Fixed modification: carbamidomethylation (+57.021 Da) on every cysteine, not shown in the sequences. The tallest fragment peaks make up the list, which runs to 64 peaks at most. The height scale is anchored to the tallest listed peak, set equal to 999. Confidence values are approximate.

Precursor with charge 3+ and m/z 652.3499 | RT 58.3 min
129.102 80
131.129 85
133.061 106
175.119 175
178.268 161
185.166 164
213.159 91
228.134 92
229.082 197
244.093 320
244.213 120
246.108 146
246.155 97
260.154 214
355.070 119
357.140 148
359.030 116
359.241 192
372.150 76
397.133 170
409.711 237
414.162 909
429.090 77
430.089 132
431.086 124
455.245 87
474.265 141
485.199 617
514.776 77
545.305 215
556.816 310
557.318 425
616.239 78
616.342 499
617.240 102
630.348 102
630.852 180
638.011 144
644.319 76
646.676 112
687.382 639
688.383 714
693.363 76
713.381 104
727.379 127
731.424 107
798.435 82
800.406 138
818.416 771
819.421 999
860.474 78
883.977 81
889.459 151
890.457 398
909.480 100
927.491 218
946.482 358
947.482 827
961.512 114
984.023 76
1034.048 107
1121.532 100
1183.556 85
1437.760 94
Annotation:
| m/z | ion |
|---|---|
| 175.119 | y1 |
| 260.154 | y4^2 |
| 818.416 | y7 |
| 409.711 | y7^2 |
| 514.776 | y9^2 |
| 727.379 | b6 |
| 927.491 | b8 |
| 800.406 | y7-18 |
| 909.480 | b8-18 |
| 455.245 | b8-18^2 |
| 129.102 | a1 |
| 646.676 | parent-17^3 |
ID: (+43.01)-IGRIEDVTPIPSDSTRR
Estimated confidence: very low, 30%
Other possibilities: n/a
Measured neutral mass: 1954.028 Da

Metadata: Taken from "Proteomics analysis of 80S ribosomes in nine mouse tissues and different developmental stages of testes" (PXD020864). The sample derives from Mus musculus. Sample details: material: brain; time: adult; extract: 80S ribosome (monosome) proteins. Cleavage enzyme: trypsin. Tandem mass spectra were obtained on Orbitrap Fusion Lumos by means of HCD fragmentation.